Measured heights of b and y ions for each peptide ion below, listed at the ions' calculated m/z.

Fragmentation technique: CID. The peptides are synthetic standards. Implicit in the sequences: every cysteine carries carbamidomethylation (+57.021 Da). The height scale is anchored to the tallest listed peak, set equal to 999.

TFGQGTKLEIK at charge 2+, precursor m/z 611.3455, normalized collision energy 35
- 249.123/160 "b2"
- 260.197/509 "y2"
- 306.145/30 "b3"
- 389.239/60 "y3"
- 394.747/10 "y7++"
- 434.203/50 "b4"
- 458.777/40 "y8++"
- 481.751/20 "b9++"
- 487.287/949 "y9++"
- 491.225/20 "b5"
- 502.324/120 "y4"
- 538.293/20 "b10++"
- 560.822/260 "y10++"
- 592.273/30 "b6"
- 630.419/80 "y5"
- 720.367/40 "b7"
- 731.466/90 "y6"
- 788.488/470 "y7"
- 833.452/90 "b8"
- 916.546/70 "y8"
- 962.494/999 "b9"
- 973.568/599 "y9"
- 1075.578/280 "b10"

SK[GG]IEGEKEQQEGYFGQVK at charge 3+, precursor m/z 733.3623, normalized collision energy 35
- 330.177/170 "b2"
- 379.688/20 "b6++"
- 431.261/80 "y4"
- 443.261/240 "b3"
- 508.256/20 "b8++"
- 572.304/200 "b4"
- 578.330/150 "y5"
- 592.291/10 "y10++"
- 629.325/20 "b5"
- 636.315/120 "b10++"
- 700.836/290 "b11++"
- 720.859/170 "y12++"
- 741.393/60 "y6"
- 758.368/60 "b6"
- 785.381/40 "y13++"
- 798.414/310 "y7"
- 810.879/140 "b13++"
- 813.892/470 "y14++"
- 878.413/380 "y15++"
- 884.413/70 "b14++"
- 886.463/30 "b7"
- 927.457/280 "y8"
- 934.955/999 "y16++"
- 976.953/30 "b16++"
- 1015.505/20 "b8"
- 1026.487/100 "b17++"
- 1055.516/100 "y9"
- 1143.564/30 "b9"
- 1183.574/30 "y10"
- 1312.617/10 "y11"

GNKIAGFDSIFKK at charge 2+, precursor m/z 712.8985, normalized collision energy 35
- 271.158/60 "b6++"
- 275.208/40 "y2"
- 300.167/160 "b3"
- 413.251/320 "b4"
- 422.276/120 "y3"
- 471.258/10 "y8++"
- 484.288/210 "b5"
- 506.777/10 "y9++"
- 535.360/40 "y4"
- 541.309/70 "b6"
- 563.319/70 "y10++"
- 622.392/390 "y5"
- 627.366/20 "y11++"
- 639.846/20 "b12++"
- 684.388/250 "y12++"
- 688.378/140 "b7"
- 737.419/140 "y6"
- 803.405/220 "b8"
- 884.488/130 "y7"
- 890.437/50 "b9"
- 941.509/649 "y8"
- 1003.521/140 "b10"
- 1012.546/999 "y9"
- 1125.630/569 "y10"
- 1150.589/180 "b11"
- 1278.684/100 "b12"

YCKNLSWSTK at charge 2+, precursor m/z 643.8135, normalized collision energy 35
- 248.160/60 "y2"
- 324.101/370 "b2"
- 335.193/160 "y3"
- 452.196/60 "b3"
- 482.267/160 "y8++"
- 521.272/190 "y4"
- 562.282/619 "y9++"
- 566.239/160 "b4"
- 570.761/20 "b9++"
- 608.304/470 "y5"
- 679.323/130 "b5"
- 721.388/320 "y6"
- 766.355/70 "b6"
- 835.431/939 "y7"
- 952.435/120 "b7"
- 963.526/999 "y8"
- 1039.467/60 "b8"
- 1123.556/40 "y9"
- 1140.514/70 "b9"

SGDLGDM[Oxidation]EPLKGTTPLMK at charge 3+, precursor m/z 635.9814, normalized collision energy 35
- 260.088/130 "b3"
- 345.696/50 "y6++"
- 373.172/50 "b4"
- 430.193/20 "b5"
- 543.323/40 "y10++"
- 545.220/20 "b6"
- 580.269/10 "b11++"
- 589.338/10 "y5"
- 607.844/30 "y11++"
- 608.779/20 "b12++"
- 681.362/70 "y12++"
- 738.875/170 "y13++"
- 747.407/20 "y7"
- 758.353/30 "b15++"
- 767.386/999 "y14++"
- 823.928/240 "y15++"
- 881.442/100 "y16++"
- 909.952/10 "y17++"
- 1031.435/10 "b10"

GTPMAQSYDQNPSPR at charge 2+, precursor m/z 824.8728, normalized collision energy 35
- 272.172/30 "y2"
- 359.204/20 "y3"
- 456.257/210 "y4"
- 458.207/30 "b5"
- 570.299/130 "y5"
- 586.265/40 "b6"
- 631.792/10 "y11++"
- 673.297/30 "b7"
- 698.358/90 "y6"
- 745.838/999 "y13++"
- 796.362/10 "y14++"
- 813.385/90 "y7"
- 951.388/40 "b9"
- 976.448/120 "y8"
- 1063.480/270 "y9"
- 1079.446/60 "b10"
- 1191.539/120 "y10"
- 1193.489/110 "b11"
- 1262.576/80 "y11"
- 1377.574/30 "b13"
- 1393.616/10 "y12"

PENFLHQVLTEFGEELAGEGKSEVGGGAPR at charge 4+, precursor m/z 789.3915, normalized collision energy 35
- 227.103/10 "b2"
- 229.130/10 "y5++"
- 257.640/20 "y6++"
- 272.172/30 "y2"
- 307.174/20 "y7++"
- 341.146/50 "b3"
- 343.209/20 "y3"
- 369.682/30 "b6++"
- 371.696/20 "y8++"
- 381.863/20 "y12+++"
- 400.230/70 "y4"
- 400.870/60 "y13+++"
- 415.212/50 "y9++"
- 424.549/20 "y14+++"
- 433.711/240 "b7++"
- 457.252/190 "y5"
- 462.244/30 "y15+++"
- 479.259/70 "y10++"
- 483.246/110 "b8++"
- 488.214/40 "b4"
- 505.258/10 "y16+++"
- 507.770/140 "y11++"
- 514.273/659 "y6"
- 539.788/160 "b9++"
- 548.273/30 "y17+++"
- 567.280/50 "y18+++"
- 572.291/90 "y12++"
- 590.311/100 "b10++"
- 601.298/639 "b5"
- 613.342/220 "y7"
- 616.302/60 "y19+++"
- 636.321/509 "y14++"
- 654.833/220 "b11++"
- 659.317/140 "y20+++"
- 692.863/330 "y15++"
- 728.367/360 "b12++"
- 730.694/130 "y22+++"
- 738.357/180 "b6"
- 742.384/140 "y8"
- 756.878/130 "b13++"
- 757.384/360 "y16++"
- 763.717/120 "y23+++"
- 776.050/370 "b21+++"
- 805.061/70 "b22+++"
- 806.403/90 "y24+++"
- 821.399/240 "b14++"
- 829.416/160 "y9"
- 848.075/200 "b23+++"
- 850.416/999 "y18++"
- 852.089/140 "y25+++"
- 866.416/100 "b7"
- 881.098/150 "b24+++"
- 885.920/250 "b15++"
- 889.784/100 "y26+++"
- 900.105/420 "b25+++"
- 923.950/340 "y19++"
- 938.119/280 "b27+++"
- 938.807/170 "y27+++"
- 942.462/260 "b16++"
- 957.511/90 "y10"
- 961.798/180 "b28+++"
- 965.484/230 "b8"
- 976.821/919 "y28+++"
- 977.981/549 "b17++"
- 988.471/180 "y20++"
- 994.149/60 "b29+++"
- 1006.492/110 "b18++"
- 1014.533/120 "y11"
- 1019.835/20 "y29+++"
- 1038.995/749 "y21++"
- 1071.013/330 "b19++"
- 1078.568/300 "b9"
- 1095.537/310 "y22++"
- 1099.524/110 "b20++"
- 1143.575/30 "y12"
- 1145.072/110 "y23++"
- 1163.571/140 "b21++"
- 1179.616/50 "b10"
- 1200.597/10 "y13"
- 1207.087/50 "b22++"
- 1209.101/80 "y24++"
- 1271.634/380 "y14"
- 1308.658/60 "b11"
- 1321.143/20 "b24++"
- 1334.172/20 "y26++"
- 1349.653/10 "b25++"
- 1455.727/10 "b12"
- 1464.728/10 "y28++"

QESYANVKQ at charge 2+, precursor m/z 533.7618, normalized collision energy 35
- 258.108/285 "b2"
- 275.171/999 "y2"
- 374.240/428 "y3"
- 405.211/285 "y7++"
- 488.283/714 "y4"
- 559.320/856 "y5"
- 722.383/143 "y6"
- 792.352/143 "b7"
- 809.415/571 "y7"
- 920.447/285 "b8"

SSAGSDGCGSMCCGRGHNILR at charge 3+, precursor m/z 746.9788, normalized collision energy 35
- 303.130/40 "b4"
- 355.209/20 "y6++"
- 390.162/20 "b5"
- 401.287/30 "y3"
- 433.259/20 "y7++"
- 461.770/40 "y8++"
- 505.189/91 "b6"
- 515.330/20 "y4"
- 541.785/30 "y9++"
- 562.210/10 "b7"
- 621.801/202 "y10++"
- 652.389/20 "y5"
- 687.321/161 "y11++"
- 709.410/71 "y6"
- 722.241/61 "b8"
- 730.837/262 "y12++"
- 759.348/393 "y13++"
- 765.763/10 "b15++"
- 839.363/202 "y14++"
- 862.803/30 "b17++"
- 865.511/20 "y7"
- 866.294/20 "b10"
- 867.874/999 "y15++"
- 919.825/10 "b18++"
- 925.387/615 "y16++"
- 968.903/434 "y17++"
- 976.367/40 "b19++"
- 997.335/837 "b11"
- 1032.909/504 "b20++"
- 1082.564/20 "y9"
- 1242.594/20 "y10"

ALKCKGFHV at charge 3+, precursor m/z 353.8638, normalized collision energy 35
- 118.086/50 "y1"
- 157.115/250 "b3++"
- 185.128/90 "b2"
- 230.121/20 "y4++"
- 255.145/20 "y2"
- 294.169/10 "y5++"
- 301.178/60 "b5++"
- 329.689/100 "b6++"
- 374.184/70 "y6++"
- 402.214/20 "y3"
- 438.231/829 "y7++"
- 459.235/130 "y4"
- 471.753/999 "b8++"
- 473.254/20 "b4"
- 494.773/240 "y8++"
- 747.361/40 "y6"

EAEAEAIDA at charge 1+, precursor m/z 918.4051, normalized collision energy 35
- 330.130/20 "b3"
- 401.167/30 "b4"
- 518.246/20 "y5"
- 530.209/70 "b5"
- 601.246/360 "b6"
- 714.330/999 "b7"
- 718.325/40 "y7"
- 829.357/460 "b8"